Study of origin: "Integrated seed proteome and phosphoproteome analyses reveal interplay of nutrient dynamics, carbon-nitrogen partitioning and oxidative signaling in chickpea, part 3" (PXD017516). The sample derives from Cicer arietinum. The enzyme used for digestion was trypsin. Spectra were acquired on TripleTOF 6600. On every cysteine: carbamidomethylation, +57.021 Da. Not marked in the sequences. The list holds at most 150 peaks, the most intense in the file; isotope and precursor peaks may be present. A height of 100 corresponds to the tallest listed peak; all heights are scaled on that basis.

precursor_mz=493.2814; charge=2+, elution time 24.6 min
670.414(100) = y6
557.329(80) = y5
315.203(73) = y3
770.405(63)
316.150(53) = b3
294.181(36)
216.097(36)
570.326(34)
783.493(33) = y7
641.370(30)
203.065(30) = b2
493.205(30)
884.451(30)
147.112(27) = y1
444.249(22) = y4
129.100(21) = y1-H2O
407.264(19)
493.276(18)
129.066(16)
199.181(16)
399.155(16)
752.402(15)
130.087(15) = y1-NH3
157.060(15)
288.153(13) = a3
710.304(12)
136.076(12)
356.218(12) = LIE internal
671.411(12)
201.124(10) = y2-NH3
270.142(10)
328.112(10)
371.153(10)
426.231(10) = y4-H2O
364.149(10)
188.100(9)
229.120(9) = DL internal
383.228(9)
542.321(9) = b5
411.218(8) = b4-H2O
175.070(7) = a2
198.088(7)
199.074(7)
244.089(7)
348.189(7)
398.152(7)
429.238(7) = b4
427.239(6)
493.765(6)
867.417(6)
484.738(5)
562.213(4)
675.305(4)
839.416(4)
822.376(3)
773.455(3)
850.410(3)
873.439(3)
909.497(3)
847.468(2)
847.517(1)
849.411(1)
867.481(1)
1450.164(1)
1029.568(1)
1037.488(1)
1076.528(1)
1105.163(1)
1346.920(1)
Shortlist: {"SDLLIEPAK": "almost certain, 99%"}
Modifications: none; Share of listed intensity explained: 49%; Bonds covered: 6 of 8